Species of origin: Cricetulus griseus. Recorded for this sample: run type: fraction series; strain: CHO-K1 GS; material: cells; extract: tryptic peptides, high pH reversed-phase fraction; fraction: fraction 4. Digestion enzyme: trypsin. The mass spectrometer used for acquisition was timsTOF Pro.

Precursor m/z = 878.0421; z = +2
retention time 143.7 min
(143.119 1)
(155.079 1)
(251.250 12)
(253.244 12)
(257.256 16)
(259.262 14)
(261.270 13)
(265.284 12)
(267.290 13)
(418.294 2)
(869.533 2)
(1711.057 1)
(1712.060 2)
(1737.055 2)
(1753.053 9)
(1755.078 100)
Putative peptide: [TMTpro]-LINGINIIVATPGR - 60%; alternatively something else - 40%
Precursor neutral mass: 1754.070 Da
Peak annotations:
418.294 b1
869.533 precursor-NH3^2
1755.078 precursor